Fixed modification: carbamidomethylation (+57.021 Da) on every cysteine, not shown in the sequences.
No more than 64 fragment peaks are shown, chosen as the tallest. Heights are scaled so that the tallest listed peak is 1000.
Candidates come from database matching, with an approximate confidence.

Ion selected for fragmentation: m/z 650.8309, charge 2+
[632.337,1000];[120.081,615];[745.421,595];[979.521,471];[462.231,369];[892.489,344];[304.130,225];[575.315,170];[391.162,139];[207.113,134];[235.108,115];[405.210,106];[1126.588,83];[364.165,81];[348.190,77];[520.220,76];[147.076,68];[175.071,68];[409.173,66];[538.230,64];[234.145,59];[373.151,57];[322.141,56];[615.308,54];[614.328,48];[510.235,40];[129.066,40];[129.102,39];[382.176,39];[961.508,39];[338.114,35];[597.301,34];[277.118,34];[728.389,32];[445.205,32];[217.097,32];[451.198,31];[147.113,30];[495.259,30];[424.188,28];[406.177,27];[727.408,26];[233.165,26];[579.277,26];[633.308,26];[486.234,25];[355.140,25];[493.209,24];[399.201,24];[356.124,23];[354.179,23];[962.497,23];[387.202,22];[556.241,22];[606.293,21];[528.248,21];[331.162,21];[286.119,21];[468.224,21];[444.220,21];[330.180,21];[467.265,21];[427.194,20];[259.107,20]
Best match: SSFSFLGLGGNSK, 99%
Modified residues: none | Intensity explained: 88% | Backbone bonds with an ion: 11 of 12 | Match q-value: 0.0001 | Protein: Uncharacterized protein (KIW84_040508, A0A9D5AN37) | Location: 302-314 | Organism: Pisum sativum | Observed mass: 1299.647 Da | Order taken from the database: none
Annotation:
  120.081 imm. F
  129.102 y1-18
  147.076 a2
  147.113 y1
  175.071 b2
  207.113 internal-SF-28
  217.097 internal-SF-18
  234.145 y2
  235.108 internal-SF
  304.130 b3-18
  322.141 b3
  330.180 y3-18
  331.162 y3-17
  348.190 y3
  364.165 internal-FSF-18
  382.176 internal-FSF
  387.202 y4-18
  391.162 b4-18
  405.210 y4
  409.173 b4
  444.220 y5-18
  445.205 y5-17
  462.231 y5
  495.259 internal-FSFL
  528.248 a5
  538.230 b5-18
  556.241 b5
  575.315 y6
  614.328 y7-18
  615.308 y7-17
  632.337 y7
  727.408 y8-18
  728.389 y8-17
  745.421 y8
  892.489 y9
  961.508 y10-18
  962.497 y10-17
  979.521 y10
  1126.588 y11

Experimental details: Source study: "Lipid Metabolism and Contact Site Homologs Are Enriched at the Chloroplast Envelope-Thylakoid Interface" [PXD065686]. The sample derives from Lathyrus oleraceus. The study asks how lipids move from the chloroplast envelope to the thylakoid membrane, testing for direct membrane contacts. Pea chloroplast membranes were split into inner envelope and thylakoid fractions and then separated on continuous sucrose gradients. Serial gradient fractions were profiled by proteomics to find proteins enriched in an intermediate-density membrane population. Sample details: material: chloroplast membrane fraction; extract: sucrose gradient membrane fraction, in-gel tryptic digest. Proteins were cut into peptides with trypsin. What were the spectra measured on? Orbitrap Eclipse.